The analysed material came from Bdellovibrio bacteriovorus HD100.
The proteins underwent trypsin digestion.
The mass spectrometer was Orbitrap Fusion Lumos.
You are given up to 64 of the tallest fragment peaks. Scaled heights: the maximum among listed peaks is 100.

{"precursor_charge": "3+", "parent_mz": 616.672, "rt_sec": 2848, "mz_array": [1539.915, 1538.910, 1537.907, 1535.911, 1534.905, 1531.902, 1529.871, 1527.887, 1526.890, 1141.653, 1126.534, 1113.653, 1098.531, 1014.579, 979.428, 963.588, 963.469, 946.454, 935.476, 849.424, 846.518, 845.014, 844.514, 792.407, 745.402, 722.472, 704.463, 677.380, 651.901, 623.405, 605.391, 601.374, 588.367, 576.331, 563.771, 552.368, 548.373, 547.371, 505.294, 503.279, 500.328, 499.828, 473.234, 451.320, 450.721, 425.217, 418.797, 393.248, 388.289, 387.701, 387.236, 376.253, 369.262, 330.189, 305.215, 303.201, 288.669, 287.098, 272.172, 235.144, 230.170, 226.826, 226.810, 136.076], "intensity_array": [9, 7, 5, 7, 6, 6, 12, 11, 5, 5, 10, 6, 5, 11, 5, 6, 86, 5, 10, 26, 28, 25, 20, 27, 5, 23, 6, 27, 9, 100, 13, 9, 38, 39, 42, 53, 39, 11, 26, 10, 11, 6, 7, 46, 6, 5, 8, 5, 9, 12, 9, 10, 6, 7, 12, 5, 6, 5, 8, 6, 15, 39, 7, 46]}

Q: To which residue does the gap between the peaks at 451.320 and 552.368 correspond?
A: For a gap of 101.048, the match is threonine (T), with residue mass 101.048.

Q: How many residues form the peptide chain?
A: A total of 12 residues.

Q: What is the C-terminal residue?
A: K (lysine).

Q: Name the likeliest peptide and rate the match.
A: [+304.2071]-AEATDGNYVATK[+304.2071] (confidence 0.99)

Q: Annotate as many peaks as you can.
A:
- y3, 623.405
- b7, 963.469
- y2, 552.368
- imm Y, 136.076
- y1, 451.320
- b3, 576.331
- b5, 792.407
- b4, 677.380
- b6, 849.424
- b2, 505.294
- y4, 722.472
- y3-H2O, 605.391
- cleaved tag, 305.215
- b1, 376.253
- b8, 1126.534
- a7, 935.476
- y4-H2O, 704.463
- a8, 1098.531
- internal DGN, 287.098
- y3-H2O(2+), 303.201

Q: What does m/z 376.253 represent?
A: Assignment for m/z 376.253: b1, i.e. the first residue (A), charge 1+.

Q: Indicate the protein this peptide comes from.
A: Uncharacterized protein (Bd3026, Q6MIW9), residues 1646 to 1657.

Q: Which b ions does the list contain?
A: b1, b2, b3, b4, b5, b6, b7 and b8.